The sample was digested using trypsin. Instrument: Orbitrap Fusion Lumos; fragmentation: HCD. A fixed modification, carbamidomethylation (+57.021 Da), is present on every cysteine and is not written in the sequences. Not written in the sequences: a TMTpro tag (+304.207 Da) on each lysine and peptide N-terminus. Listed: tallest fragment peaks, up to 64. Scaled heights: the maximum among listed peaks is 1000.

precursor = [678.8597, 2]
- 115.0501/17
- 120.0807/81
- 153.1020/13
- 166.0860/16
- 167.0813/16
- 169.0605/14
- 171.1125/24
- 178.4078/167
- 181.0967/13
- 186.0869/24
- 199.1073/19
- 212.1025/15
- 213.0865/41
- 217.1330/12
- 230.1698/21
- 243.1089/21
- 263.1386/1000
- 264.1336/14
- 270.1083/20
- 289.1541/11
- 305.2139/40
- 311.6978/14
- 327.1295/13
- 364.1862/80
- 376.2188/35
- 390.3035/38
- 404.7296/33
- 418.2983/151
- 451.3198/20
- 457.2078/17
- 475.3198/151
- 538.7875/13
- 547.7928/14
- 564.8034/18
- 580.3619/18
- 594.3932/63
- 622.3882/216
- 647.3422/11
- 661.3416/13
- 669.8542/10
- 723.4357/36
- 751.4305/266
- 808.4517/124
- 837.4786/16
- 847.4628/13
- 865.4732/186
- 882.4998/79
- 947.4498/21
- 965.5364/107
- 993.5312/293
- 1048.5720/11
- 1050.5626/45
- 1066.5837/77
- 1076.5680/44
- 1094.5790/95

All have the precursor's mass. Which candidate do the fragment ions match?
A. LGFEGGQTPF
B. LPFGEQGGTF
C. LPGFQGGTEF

Candidate A, LGFEGGQTPF. Count of matched b and y ions: 11 for A, 2 for B and 2 for C.

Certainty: almost certain, 99%
Fragment annotation:
int. GG	115.0501
immonium F	120.0807
y1	166.0860
int. TP-28	171.1125
int. TP-18	181.0967
int. GQ	186.0869
int. TP	199.1073
int. GGQ	243.1089
y2	263.1386
intact tag	305.2139
y3	364.1862
a1	390.3035
b1	418.2983
b2	475.3198
a3	594.3932
b3	622.3882
precursor-18^2	669.8542
a4	723.4357
b4	751.4305
b5	808.4517
a6	837.4786
b6-18	847.4628
b6	865.4732
a7	965.5364
b7	993.5312
a8	1066.5837
b8-18	1076.5680
b8	1094.5790